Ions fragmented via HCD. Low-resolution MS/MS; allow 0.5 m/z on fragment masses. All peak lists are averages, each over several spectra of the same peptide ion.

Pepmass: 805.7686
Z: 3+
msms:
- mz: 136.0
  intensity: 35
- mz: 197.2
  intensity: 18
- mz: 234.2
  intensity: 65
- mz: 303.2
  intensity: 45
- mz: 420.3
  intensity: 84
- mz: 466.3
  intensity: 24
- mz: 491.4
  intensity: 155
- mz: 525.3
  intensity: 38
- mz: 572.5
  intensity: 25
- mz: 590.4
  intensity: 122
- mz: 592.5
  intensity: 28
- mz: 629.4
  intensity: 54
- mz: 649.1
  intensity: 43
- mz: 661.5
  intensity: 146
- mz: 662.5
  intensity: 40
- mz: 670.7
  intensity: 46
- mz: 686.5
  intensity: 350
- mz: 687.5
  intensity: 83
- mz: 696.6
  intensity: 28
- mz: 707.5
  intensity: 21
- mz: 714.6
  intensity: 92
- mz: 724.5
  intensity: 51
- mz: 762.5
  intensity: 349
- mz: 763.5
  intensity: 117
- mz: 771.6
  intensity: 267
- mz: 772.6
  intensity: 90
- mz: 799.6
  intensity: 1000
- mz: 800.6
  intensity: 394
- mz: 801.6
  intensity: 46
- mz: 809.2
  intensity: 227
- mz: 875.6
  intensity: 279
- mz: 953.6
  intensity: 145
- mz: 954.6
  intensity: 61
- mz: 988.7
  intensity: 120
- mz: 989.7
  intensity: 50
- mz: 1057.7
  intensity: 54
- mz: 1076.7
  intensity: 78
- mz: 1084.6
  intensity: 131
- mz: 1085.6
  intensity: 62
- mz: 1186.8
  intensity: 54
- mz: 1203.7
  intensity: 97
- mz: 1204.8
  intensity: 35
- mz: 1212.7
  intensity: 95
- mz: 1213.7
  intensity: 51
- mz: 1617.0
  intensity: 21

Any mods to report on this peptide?
No, there is none to report.

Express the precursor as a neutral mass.
Subtract 1.00728 from the m/z and multiply the result by 3: 2414.284 Da.

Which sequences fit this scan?
DRTSLLLPGMQQSLITAVADASK [high, 99%]

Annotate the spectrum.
{"799.6": "b7", "800.6": "b7 isotope", "686.5": "b6", "762.5": "y8", "875.6": "y9", "809.2": "y16++", "491.4": "y5", "661.5": "y7", "953.6": "b9", "1084.6": "b10", "590.4": "y6", "988.7": "y10", "763.5": "y8 isotope", "1203.7": "y12", "1212.7": "b11", "714.6": "b13++", "420.3": "y4", "687.5": "b6 isotope", "234.2": "y2", "1085.6": "b10 isotope", "954.6": "b9 isotope", "1186.8": "y12-NH3", "1057.7": "y11-H2O", "1213.7": "b11 isotope", "662.5": "y7 isotope", "1204.8": "y12 isotope", "572.5": "y6-H2O", "1617.0": "y16"}

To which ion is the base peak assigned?
m/z 799.6 is b7: the first 7 residues (DRTSLLL), charge 1+.

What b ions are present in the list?
b6, b7, b9, b10, b11 and b13.